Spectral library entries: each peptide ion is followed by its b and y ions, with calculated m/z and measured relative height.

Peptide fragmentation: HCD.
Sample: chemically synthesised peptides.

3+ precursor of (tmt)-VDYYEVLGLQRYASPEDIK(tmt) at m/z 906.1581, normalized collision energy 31
329.239;17 [b1] | 376.276;21 [y1] | 415.745;6 [y5 2+] | 444.266;44 [b2] |
459.261;2 [y6 2+] | 489.360;84 [y2] | 604.387;12 [y3] | 607.329;8 [b3] |
654.361;3 [y9 2+] | 718.391;2 [y10 2+] | 733.429;1 [y4] | 770.392;7 [b4] |
774.933;2 [y11 2+] | 783.430;12 [b11 2+] | 803.444;8 [y12 2+] | 830.482;26 [y5] |
859.986;7 [y13 2+] | 864.962;5 [b12 2+] | 899.435;19 [b5] | 900.480;40 [b13 2+] |
909.520;21 [y14 2+] | 917.514;12 [y6] | 943.996;10 [b14 2+] | 974.041;8 [y15 2+] |
988.551;9 [y7] | 992.523;1 [b15 2+] | 998.503;15 [b6] | 1055.573;10 [y16 2+] |
1057.044;13 [b16 2+] | 1111.587;12 [b7] | 1114.557;100 [b17 2+] | 1137.104;39 [y17 2+] |
1151.615;11 [y8] | 1168.609;8 [b8] | 1171.099;7 [b18 2+] | 1194.618;26 [y18 2+] |
1281.693;72 [b9] | 1409.751;2 [b10] | 1548.858;2 [y11] | 1605.880;1 [y12]

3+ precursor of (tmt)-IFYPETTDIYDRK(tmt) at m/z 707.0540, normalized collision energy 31
266.692;60 [y2 2+] | 324.206;2 [y3 2+] | 343.254;22 [b1] | 376.276;7 [y1] |
462.279;100 [y5 2+] | 490.323;14 [b2] | 519.793;2 [y6 2+] | 532.377;6 [y2] |
620.840;20 [y8 2+] | 653.386;32 [b3] | 733.888;47 [y10 2+] | 815.420;25 [y11 2+] |
872.443;1 [b12 2+] | 879.481;11 [b5] | 888.954;57 [y12 2+] | 923.551;2 [y5] |
980.529;2 [b6] | 1196.604;31 [b8] | 1309.688;4 [b9] | 1466.769;8 [y10] |
1587.778;10 [b11]

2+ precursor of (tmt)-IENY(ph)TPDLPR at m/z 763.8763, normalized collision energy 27
175.119;6 [y1] | 272.172;40 [y2] | 343.254;16 [b1] | 385.256;100 [y3] |
472.297;12 [b2] | 500.283;2 [y4] | 586.340;2 [b3] | 597.336;6 [y5] |
698.383;2 [y6] | 829.369;2 [b4] | 930.417;8 [b5] | 941.413;2 [y7] |
1055.456;7 [y8] | 1142.497;58 [b7] | 1184.498;4 [y9] | 1255.581;22 [b8] |
1352.634;2 [b9]